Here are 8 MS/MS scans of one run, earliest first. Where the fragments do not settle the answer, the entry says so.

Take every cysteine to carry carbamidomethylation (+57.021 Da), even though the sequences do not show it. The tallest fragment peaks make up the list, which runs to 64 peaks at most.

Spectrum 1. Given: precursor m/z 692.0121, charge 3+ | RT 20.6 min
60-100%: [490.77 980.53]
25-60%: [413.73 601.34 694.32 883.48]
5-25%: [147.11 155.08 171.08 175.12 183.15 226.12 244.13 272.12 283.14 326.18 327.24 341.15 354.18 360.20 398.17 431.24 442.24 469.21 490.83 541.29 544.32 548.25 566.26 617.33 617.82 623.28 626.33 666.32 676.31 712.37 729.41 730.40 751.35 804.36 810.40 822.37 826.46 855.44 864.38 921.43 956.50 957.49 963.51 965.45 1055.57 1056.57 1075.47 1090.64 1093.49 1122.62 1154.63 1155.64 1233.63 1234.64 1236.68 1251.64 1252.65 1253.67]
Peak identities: no assignments
ID: not identified
Neutral mass: 2073.014 Da

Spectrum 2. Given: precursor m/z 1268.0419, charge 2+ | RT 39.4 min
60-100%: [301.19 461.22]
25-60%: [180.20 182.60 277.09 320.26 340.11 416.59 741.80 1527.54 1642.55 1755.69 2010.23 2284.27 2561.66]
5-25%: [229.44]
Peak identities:
301.19 y3 +PGK
461.22 y4 +C
1755.69 y16
ID: FVMTTTVLDCTGCGSCANVCPGK
Estimated confidence: low, 60%
Other possibilities: something else [low, 40%]
Neutral mass: 2534.069 Da

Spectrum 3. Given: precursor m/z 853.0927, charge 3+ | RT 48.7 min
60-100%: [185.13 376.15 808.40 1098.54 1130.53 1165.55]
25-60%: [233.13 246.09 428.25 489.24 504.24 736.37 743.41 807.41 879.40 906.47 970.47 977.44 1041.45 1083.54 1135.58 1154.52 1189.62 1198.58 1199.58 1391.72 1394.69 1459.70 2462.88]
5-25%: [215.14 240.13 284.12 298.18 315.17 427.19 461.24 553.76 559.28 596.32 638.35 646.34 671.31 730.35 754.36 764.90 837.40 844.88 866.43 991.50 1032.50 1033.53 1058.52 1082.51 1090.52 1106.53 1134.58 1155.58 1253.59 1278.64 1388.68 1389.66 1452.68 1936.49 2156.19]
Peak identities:
427.19 y7^2
1041.45 y9 +ST
1154.52 y10 +L
1253.59 y11 +V
1452.68 y13 +AQ
1130.53 y20^2
185.13 b2 +AL
977.44 y9-64
1090.52 y10-64
1388.68 y13-64
ID: ALIPEEAMLHAQVLSTETDDM[Oxidation]VK
Estimated confidence: high, 90%
Molecular formula: C109H181N27O39S2
Monoisotopic mass: 2556.2451 Da
Share of listed intensity explained: 19%
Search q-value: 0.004
Neutral mass: 2556.256 Da

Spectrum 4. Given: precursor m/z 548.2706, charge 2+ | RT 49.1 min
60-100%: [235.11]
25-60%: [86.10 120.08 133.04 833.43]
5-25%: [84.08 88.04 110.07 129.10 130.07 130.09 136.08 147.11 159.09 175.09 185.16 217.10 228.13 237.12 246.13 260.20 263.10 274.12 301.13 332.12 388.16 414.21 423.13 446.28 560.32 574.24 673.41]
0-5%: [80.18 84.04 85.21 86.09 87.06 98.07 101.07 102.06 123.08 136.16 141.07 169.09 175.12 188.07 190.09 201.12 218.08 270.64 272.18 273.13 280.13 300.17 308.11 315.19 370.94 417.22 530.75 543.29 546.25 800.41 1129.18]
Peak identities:
147.11 y1 +K
260.20 y2 +L
446.28 y3 +W
560.32 y4 +N
673.41 y5 +I
833.43 y6 +C
417.22 y6^2
263.10 b2 +DF
423.13 b3 +C
129.10 y1-18
130.09 y1-17
543.29 y4-17
88.04 a1
235.11 a2
228.13 int(IN)
246.13 int(CI-28)
272.18 int(WL-28)
273.13 int(NW-28)
274.12 int(CI)
300.17 int(WL)
301.13 int(NW)
308.11 int(FC)
388.16 int(CIN)
414.21 int(INW)
574.24 int(CINW)
84.08 Imm-K-17
86.10 Imm-L/I
87.06 Imm-N
120.08 Imm-F
133.04 Imm-C(cam)
159.09 Imm-W
ID: DFCINWLK
Estimated confidence: very high, 99%
Molecular formula: C51H74N12O13S
Monoisotopic mass: 1094.5219 Da
Share of listed intensity explained: 79%
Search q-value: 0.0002
Neutral mass: 1094.527 Da

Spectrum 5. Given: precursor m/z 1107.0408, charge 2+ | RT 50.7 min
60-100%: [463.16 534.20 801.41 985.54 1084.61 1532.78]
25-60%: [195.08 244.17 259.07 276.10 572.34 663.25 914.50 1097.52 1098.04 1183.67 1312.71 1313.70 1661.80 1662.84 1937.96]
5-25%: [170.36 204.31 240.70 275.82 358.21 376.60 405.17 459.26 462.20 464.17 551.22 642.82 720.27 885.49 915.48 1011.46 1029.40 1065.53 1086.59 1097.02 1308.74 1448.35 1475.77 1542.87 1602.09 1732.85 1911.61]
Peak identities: no assignments
ID: none found
Neutral mass: 2212.067 Da

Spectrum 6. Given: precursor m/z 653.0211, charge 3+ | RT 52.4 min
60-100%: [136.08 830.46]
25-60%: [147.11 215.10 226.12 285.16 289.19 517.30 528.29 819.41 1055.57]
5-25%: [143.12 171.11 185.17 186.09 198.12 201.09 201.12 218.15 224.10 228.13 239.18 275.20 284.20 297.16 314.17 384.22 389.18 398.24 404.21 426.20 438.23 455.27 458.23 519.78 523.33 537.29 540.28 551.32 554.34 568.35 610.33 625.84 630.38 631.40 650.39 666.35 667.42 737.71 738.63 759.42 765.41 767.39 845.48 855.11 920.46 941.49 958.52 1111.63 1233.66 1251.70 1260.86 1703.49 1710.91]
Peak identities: no assignments
ID: no reliable match
Neutral mass: 1956.041 Da

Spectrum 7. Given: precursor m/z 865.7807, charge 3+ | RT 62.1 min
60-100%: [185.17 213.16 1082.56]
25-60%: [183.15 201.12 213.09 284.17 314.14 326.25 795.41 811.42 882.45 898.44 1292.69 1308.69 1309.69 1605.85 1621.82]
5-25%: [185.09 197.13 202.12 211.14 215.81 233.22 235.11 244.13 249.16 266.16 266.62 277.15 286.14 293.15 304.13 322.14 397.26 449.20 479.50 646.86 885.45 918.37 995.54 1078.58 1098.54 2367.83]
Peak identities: no assignments
ID: no confident match
Neutral mass: 2594.320 Da

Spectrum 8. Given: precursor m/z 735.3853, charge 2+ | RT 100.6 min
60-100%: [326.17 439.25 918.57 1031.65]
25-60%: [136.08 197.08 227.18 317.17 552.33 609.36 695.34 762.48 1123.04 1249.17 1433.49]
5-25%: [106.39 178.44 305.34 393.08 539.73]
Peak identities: no assignments
ID: none found
Neutral mass: 1468.756 Da

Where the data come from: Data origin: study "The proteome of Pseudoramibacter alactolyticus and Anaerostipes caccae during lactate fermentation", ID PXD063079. The study's record names Anaerostipes caccae and Pseudoramibacter alactolyticus. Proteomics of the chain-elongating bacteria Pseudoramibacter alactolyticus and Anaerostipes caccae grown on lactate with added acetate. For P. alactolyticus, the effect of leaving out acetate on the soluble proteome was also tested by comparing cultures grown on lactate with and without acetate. Mid-exponential cell pellets lysed by bead beating in deoxycholate/B-PER, TCA precipitation, reduction/alkylation, trypsin digestion, C18 tip cleanup; label-free nanoLC-MS/MS on Q Exactive, C18, positive mode, Top10 DDA. Recorded for this sample: material: cells; time: mid-exponential phase. The digest was prepared with trypsin. MS instrument: Q Exactive | fragmentation: HCD.